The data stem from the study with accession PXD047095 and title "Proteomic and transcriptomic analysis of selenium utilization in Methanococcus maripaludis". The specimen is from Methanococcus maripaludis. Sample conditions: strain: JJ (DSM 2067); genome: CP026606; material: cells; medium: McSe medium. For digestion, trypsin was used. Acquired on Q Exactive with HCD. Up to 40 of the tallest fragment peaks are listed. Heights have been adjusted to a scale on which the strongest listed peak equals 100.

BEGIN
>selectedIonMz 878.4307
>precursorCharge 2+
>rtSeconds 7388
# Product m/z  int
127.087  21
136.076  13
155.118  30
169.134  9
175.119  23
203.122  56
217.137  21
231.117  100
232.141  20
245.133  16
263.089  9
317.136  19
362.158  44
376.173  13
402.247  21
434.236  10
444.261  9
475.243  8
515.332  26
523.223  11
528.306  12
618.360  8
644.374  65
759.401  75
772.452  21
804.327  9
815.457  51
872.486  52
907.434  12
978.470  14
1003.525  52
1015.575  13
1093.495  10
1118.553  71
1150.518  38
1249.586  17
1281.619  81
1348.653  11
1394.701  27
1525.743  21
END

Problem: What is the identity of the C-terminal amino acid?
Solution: R, that is, arginine.

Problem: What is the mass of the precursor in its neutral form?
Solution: From (m/z − 1.00728) × 2 we get 1754.847 Da.

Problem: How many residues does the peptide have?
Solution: The peptide is 15 residues long.

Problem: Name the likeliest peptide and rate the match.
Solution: VMMLYDMLDELGIGR - 0.99

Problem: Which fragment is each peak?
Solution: Y immonium (136.076) | y1 (175.119) | a2 (203.122) | int. ML-CO (217.137) | b2 (231.117) | y2 (232.141) | int. ML (245.133) | int. MM (263.089) | b3 (362.158) | int. MML (376.173) | y4 (402.247) | b4 (475.243) | y5 (515.332) | int. MLYD (523.223) | y6 (644.374) | y7 (759.401) | y8 (872.486) | y9 (1003.525) | y10 (1118.553) | y11 (1281.619) | y12 (1394.701) | y13 (1525.743)

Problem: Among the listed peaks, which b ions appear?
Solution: b2, b3 and b4.

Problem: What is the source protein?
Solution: Hydrogenase iron-sulfur subunit (vhcD, A0A2L1C8B3), residues 86 to 100.

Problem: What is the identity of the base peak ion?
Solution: For m/z 231.117, the assignment is b2: the first 2 residues (VM), charge 1+.